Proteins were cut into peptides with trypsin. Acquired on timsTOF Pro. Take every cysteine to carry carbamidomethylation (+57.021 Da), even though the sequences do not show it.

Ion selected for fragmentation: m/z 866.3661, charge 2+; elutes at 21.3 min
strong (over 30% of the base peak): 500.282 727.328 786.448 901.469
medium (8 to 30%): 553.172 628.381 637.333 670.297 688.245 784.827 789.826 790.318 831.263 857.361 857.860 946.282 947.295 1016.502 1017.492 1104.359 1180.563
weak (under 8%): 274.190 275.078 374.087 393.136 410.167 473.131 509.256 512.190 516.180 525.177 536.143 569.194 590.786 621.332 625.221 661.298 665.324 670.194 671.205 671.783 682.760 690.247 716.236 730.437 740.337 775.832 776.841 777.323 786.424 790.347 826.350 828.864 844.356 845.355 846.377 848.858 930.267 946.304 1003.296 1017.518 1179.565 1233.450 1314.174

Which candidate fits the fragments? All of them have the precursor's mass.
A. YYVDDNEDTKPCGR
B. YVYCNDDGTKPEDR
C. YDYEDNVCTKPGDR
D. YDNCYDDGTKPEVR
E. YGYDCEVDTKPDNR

Candidate D: YDNCYDDGTKPEVR. Matches (b and y ions) = 1 for A, 1 for B, 2 for C, 17 for D and 1 for E.

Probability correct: 0.99
Peak assignments:
- y4, 500.282
- y7, 786.448
- y12²⁺, 727.328
- y8, 901.469
- b4, 553.172
- p-NH3²⁺, 857.860
- y9, 1016.502
- y5, 628.381
- b7, 946.282
- b6, 831.263
- b9, 1104.359
- y13²⁺, 784.827
- y11²⁺, 670.297
- a5, 688.245
- y10 isotope, 1180.563
- p-H2O²⁺, 857.361
- y11-H2O²⁺, 661.298
- y2, 274.190
- y10, 1179.565
- a4, 525.177
- b3, 393.136
- b5, 716.236
- y13-H2O²⁺, 775.832
- b4-NH3, 536.143
- b8, 1003.296